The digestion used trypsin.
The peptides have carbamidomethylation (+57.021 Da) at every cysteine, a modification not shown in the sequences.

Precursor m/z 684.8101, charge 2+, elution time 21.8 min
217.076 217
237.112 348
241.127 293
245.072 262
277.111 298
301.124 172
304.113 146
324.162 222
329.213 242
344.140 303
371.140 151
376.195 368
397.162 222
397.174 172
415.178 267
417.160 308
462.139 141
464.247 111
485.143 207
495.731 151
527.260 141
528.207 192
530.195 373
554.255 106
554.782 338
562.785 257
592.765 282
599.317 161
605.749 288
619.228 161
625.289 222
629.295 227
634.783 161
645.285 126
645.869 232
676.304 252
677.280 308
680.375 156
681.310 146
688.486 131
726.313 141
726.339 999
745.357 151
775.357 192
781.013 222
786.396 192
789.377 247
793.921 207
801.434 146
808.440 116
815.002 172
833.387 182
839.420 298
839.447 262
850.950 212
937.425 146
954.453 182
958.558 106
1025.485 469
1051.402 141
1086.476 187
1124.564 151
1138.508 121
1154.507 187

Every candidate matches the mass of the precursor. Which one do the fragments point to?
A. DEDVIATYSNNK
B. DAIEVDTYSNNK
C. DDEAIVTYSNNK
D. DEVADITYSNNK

It is D, DEVADITYSNNK. For the b and y ions, the match counts are 4 for A, 2 for B, 2 for C and 9 for D.

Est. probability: 99%
Peak annotations: 625.29 y5, 726.34 y6, 839.42 y7, 954.45 y8, 1025.49 y9, 1124.56 y10, 562.79 y10++, 344.14 b3, 415.18 b4, 937.43 y8-NH3, 397.17 b4-H2O, 676.30 p-NH3++